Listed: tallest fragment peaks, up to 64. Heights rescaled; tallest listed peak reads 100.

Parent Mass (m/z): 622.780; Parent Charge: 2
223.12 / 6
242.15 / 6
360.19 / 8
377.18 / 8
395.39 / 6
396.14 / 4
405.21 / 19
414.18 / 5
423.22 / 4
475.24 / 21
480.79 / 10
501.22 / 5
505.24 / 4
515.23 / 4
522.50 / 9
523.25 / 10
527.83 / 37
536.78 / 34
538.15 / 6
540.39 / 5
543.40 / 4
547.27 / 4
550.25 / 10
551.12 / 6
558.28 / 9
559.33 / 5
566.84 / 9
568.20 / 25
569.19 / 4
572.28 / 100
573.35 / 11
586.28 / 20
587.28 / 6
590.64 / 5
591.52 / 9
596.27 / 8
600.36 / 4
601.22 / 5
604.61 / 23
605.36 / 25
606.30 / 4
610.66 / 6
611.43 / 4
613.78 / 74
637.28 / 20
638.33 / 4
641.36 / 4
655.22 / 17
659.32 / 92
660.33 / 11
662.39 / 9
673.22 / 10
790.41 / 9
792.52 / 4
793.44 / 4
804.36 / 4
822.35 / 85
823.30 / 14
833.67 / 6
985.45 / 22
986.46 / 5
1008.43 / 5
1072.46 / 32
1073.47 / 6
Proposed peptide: TASYYSPN[Deamidated]GQR [0.95]
Modified residues: deamidation on N8; Calculated monoisotopic mass: 1243.5469 Da; Explained intensity: 72%; Bond coverage: 7 of 10; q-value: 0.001; Order not fixed by the main ion series: T1-A2, G9-R11
Peaks accounted for:
223.12 / 6 = ?
242.15 / 6 = b3-H2O+
360.19 / 8 = y3+
377.18 / 8 = ?
395.39 / 6 = ?
396.14 / 4 = ?
405.21 / 19 = b4-H2O+
414.18 / 5 = ?
423.22 / 4 = b4+
475.24 / 21 = y4+
480.79 / 10 = ?
501.22 / 5 = ?
505.24 / 4 = ?
515.23 / 4 = ?
522.50 / 9 = ?
523.25 / 10 = ?
527.83 / 37 = y9-H2O++
536.78 / 34 = y9++
538.15 / 6 = ?
540.39 / 5 = ?
543.40 / 4 = ?
547.27 / 4 = ?
550.25 / 10 = ?
551.12 / 6 = ?
558.28 / 9 = a5+
559.33 / 5 = ?
566.84 / 9 = ?
568.20 / 25 = b5-H2O+
569.19 / 4 = b5-H2O+ isotope
572.28 / 100 = y5+
573.35 / 11 = y5+ isotope
586.28 / 20 = b5+
587.28 / 6 = b5+ isotope
590.64 / 5 = ?
591.52 / 9 = ?
596.27 / 8 = ?
600.36 / 4 = ?
601.22 / 5 = ?
604.61 / 23 = ?
605.36 / 25 = ?
606.30 / 4 = ?
610.66 / 6 = ?
611.43 / 4 = ?
613.78 / 74 = p-H2O++
637.28 / 20 = ?
638.33 / 4 = ?
641.36 / 4 = y6-H2O+
655.22 / 17 = b6-H2O+
659.32 / 92 = y6+
660.33 / 11 = y6+ isotope
662.39 / 9 = ?
673.22 / 10 = b6+
790.41 / 9 = ?
792.52 / 4 = ?
793.44 / 4 = ?
804.36 / 4 = y7-H2O+
822.35 / 85 = y7+
823.30 / 14 = y7+ isotope
833.67 / 6 = ?
985.45 / 22 = y8+
986.46 / 5 = y8+ isotope
1008.43 / 5 = ?
1072.46 / 32 = y9+
1073.47 / 6 = y9+ isotope

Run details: The sample was digested using trypsin. The instrument in this experiment was LTQ Orbitrap Velos; ions were fragmented by CID. Fragment tolerance: 0.5 m/z.